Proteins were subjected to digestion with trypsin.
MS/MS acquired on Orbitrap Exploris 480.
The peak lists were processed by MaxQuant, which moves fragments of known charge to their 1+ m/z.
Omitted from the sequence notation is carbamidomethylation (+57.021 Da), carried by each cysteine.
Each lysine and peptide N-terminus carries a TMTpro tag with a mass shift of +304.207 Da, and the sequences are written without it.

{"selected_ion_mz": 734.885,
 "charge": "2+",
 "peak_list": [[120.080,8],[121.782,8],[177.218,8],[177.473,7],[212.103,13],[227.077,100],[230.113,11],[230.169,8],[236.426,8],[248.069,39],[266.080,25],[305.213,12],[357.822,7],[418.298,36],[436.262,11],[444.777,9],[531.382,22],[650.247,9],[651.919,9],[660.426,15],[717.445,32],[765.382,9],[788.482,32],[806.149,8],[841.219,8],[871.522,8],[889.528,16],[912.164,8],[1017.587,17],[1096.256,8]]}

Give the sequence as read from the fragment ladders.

The precursor is at m/z 734.885, its charge is 2+, and its neutral mass is 1467.755 Da.

b series read N-terminus first; origin at a proton (1.007):
b1 418.298: +417.291 = L/I with the terminal +304.21
b2 531.382: +113.084 = L/I
b3 660.426: +129.044 = E
b4 717.445: +57.019 = G
b5 788.482: +71.037 = A
b6 889.528: +101.046 = T
b7 1017.587: +128.059 = Q
What is left from the last b ion to MH+ less water: 433.17 = an unread stretch

These singly charged ions give only part of the sequence: LLEGATQ<433.17>. Any L could be I.

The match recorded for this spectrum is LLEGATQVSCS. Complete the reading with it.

433.17 Da is VSC[Carbamidomethyl]S, whose residues add up to 433.163.
Peptide mass: 1467.756 Da (calculated).

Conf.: 99%
Fragment ions:
internal-TQ-H2O: 212.103
internal-TQ: 230.113
y2-H2O+: 248.069
y2+: 266.080
cleaved tag: 305.213
b1+: 418.298
b2+: 531.382
b3+: 660.426
b4+: 717.445
b5+: 788.482
b6-H2O+: 871.522
b6+: 889.528
b7+: 1017.587